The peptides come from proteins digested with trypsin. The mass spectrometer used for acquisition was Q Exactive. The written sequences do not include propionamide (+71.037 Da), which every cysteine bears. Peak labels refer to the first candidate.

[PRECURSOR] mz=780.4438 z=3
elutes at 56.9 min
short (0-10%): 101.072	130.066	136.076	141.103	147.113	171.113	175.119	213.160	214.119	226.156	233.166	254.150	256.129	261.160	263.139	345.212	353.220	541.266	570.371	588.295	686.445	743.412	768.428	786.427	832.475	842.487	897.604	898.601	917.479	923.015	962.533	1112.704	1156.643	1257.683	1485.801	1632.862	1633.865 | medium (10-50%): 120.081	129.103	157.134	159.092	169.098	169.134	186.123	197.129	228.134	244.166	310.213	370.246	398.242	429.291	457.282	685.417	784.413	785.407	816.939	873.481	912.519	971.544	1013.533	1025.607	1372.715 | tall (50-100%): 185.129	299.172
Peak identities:
147.113	y1
244.166	y2
345.212	y3
588.295	y5
784.413	y7
912.519	y8
1025.607	y9
1156.643	y10
1257.683	y11
1372.715	y12
1485.801	y13
743.412	y13^2
1632.862	y14
816.939	y14^2
873.481	y15^2
923.015	y16^2
971.544	y17^2
185.129	b2
299.172	b3
398.242	b4
129.103	y1-H2O
226.156	y2-H2O
962.533	y17-H2O^2
157.134	a2
370.246	a4
169.134	internal VP-CO
186.123	internal NV-CO
197.129	internal VP
213.160	internal VL
214.119	internal NV
228.134	internal LN
233.166	internal LF-CO
261.160	internal LF
310.213	internal PVL
457.282	internal PVLF
541.266	internal PVENT
120.081	immonium F
1633.865	y14 isotope
Best match: ALNVPVLFIDTMLKPVENTPK - near certain, 99%
Chemical formula: C108H179N25O30S; Theoretical neutral mass: 2338.2970 Da; Error: +5.4 ppm; Neutral mass: 2338.310 Da; Stretches of unproven order: A1-L2, P15-V16, E17-N18